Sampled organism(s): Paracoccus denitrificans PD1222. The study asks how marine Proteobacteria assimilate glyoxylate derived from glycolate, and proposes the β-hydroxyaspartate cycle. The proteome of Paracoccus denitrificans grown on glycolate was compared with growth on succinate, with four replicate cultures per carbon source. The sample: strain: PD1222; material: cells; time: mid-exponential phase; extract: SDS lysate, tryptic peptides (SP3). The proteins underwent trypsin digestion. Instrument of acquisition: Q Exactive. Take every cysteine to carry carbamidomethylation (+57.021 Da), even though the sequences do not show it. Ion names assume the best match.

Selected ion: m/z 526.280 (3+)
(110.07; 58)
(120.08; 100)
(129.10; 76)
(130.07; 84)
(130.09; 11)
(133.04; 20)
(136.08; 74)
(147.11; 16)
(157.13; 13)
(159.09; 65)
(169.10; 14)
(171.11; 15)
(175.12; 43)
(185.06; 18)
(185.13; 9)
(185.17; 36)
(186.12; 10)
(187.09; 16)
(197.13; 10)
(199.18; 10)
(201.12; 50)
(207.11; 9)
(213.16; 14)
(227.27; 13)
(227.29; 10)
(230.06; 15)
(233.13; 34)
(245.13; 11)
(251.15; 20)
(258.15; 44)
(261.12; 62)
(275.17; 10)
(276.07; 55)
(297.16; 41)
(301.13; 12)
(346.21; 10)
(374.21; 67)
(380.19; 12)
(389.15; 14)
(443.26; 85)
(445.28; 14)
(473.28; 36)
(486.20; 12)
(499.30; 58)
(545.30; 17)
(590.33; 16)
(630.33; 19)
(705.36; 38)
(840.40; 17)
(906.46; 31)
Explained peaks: 147.11 [y1 +K]; 275.17 [y2 +Q]; 346.21 [y3 +A]; 443.26 [y4 +P]; 590.33 [y5 +F]; 705.36 [y6 +D]; 261.12 [b2 +PY]; 374.21 [b3 +L]; 473.28 [b4 +V]; 129.10 [y1-H2O]; 130.09 [y1-NH3]; 258.15 [y2-NH3]; 233.13 [a2]; 169.10 [internal PA]; 185.17 [internal LV-CO]; 213.16 [internal LV]; 245.13 [internal FP]; 297.16 [internal PAQ]; 301.13 [internal WN]; 120.08 [Imm-F]; 136.08 [Imm-Y]; 159.09 [Imm-W]
Candidate peptides:
* PYLVWNVDFPAQK [90%]
Calculated monoisotopic mass: 1575.8086 Da | Species: Paracoccus denitrificans | Neutral mass: 1575.818 Da | Residues whose order the peaks leave open: P1-Y2, W5-V7